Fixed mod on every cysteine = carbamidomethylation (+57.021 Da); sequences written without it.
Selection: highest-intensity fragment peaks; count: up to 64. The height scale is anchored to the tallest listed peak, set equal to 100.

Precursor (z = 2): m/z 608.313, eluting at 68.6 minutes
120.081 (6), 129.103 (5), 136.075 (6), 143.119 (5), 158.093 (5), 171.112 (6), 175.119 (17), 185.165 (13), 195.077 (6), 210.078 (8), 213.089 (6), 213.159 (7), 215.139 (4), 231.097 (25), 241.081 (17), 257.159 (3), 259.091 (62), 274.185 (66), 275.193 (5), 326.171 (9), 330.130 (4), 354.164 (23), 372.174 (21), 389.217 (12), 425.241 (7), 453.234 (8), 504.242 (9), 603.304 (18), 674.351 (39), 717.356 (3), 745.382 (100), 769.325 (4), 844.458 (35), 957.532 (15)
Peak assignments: y7 = 745.382 | y2 = 274.185 | b2 = 259.091 | y6 = 674.351 | y8 = 844.458 | a2 = 231.097 | b3-H2O = 354.164 | b3 = 372.174 | y5 = 603.304 | y1 = 175.119 | b2-H2O = 241.081 | y9 = 957.532 | int(LV-CO) = 185.165 | y3 = 389.217 | y4 = 504.242 | b4-H2O = 453.234 | int(LV) = 213.159 | int(VA) = 171.112 | int(VA-CO) = 143.119 | y1-NH3 = 158.093 | int(VDD) = 330.130 | y2-NH3 = 257.159
Top candidate: EELVAAVDDVR
Confidence: 99%
Bond coverage: 9 of 10 | Measured neutral mass: 1214.611 Da | Residues whose order the peaks leave open: none

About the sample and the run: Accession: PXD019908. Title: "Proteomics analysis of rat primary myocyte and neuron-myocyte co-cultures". Sample: Rattus norvegicus. Conditions of this sample: material: neonatal cardiomyocyte and sympathetic neuron co-culture cells; treatment: co-culture with sympathetic stellate neurons. Cleavage enzyme: trypsin. Spectra were acquired on Q Exactive.